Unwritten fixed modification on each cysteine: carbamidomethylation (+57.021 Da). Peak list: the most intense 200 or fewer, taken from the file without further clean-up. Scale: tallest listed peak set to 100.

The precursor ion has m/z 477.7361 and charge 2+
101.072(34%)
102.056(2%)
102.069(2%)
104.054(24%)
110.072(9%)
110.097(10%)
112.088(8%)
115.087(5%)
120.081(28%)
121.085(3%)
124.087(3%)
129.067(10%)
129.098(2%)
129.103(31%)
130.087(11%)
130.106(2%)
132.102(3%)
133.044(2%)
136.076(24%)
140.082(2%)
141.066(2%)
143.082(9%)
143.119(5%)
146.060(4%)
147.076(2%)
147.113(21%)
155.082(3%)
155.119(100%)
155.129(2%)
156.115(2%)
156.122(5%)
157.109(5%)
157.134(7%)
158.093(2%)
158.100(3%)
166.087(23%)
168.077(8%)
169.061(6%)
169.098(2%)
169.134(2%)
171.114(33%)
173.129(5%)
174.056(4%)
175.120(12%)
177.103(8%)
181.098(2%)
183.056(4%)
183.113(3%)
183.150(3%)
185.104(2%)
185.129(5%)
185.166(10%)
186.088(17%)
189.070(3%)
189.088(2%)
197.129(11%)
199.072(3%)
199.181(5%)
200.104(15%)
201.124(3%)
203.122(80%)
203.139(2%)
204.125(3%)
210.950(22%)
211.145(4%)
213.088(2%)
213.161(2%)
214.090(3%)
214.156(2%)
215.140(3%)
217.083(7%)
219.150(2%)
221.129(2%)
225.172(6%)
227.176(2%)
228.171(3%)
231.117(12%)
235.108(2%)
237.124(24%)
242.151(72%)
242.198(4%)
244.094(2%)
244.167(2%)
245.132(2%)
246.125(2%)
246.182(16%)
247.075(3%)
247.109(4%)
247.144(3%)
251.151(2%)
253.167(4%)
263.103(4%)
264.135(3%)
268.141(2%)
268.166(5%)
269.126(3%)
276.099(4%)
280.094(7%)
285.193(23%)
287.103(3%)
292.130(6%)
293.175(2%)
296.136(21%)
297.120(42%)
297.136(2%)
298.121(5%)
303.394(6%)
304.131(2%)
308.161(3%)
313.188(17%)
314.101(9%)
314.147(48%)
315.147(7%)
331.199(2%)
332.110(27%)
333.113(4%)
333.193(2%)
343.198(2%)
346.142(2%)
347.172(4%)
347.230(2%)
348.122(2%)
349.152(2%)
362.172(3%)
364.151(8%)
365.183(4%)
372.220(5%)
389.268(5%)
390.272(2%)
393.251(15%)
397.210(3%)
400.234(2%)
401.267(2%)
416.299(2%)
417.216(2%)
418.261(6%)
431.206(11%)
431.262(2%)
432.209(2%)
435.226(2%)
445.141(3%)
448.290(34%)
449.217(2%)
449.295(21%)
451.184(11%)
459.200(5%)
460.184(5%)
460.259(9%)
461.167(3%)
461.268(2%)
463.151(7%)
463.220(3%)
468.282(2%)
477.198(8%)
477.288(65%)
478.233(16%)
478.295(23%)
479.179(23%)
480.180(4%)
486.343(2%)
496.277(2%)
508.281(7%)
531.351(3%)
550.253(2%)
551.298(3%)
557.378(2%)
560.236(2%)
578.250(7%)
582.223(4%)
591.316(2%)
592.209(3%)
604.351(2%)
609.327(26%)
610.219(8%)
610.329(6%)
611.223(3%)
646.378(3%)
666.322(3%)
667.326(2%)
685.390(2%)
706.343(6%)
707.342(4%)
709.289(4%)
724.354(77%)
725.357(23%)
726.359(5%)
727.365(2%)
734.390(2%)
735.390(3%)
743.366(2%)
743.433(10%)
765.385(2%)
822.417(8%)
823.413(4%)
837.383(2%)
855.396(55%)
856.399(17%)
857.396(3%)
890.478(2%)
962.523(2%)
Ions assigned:
ion	m/z
a2	203.122
y6	724.354
y7	855.396
y1-H2O	129.103
immonium F	120.081
internal-DTD	332.110
y5	609.327
immonium M	104.054
y6 M+1	725.357
internal-DTDF	479.179
y1	147.113
y7 M+1	856.399
y2	246.182
y3	393.251
b2	231.117
y1-NH3	130.087
internal-DTD-H2O	314.101
internal-TDF	364.151
y4	508.281
internal-MDTD	463.151
y5 M+1	610.329
y6-H2O	706.343
y6 M+2	726.359
b6	709.289
y6-H2O M+1	707.342
internal-DTD M+1	333.113
internal-DTDF M+1	480.180
a2 M+1	204.125
internal-DFV	362.172
y2-H2O	228.171
y7 M+2	857.396
immonium F M+1	121.085
internal-TDFV	463.220
internal-MDT	348.122
b3	346.142
y1-H2O M+1	130.106
y7-H2O	837.383
y6 M+3	727.365
y5-H2O	591.316
Sequences that fit: {"VMDTDFVK": 0.99}
Calculated monoisotopic mass: 953.4528 Da | Precursor mass error: +5.1 ppm | Protein match: Trifunctional enzyme subunit alpha, mitochondrial (Mtpalpha, Q9V397) | Location: 284-291 | Species: Drosophila melanogaster | Measured neutral mass: 953.458 Da | Order not shown by the fragments: none

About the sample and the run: Source organism: Drosophila melanogaster. Protease for the digest: trypsin. Fragmentation = HCD.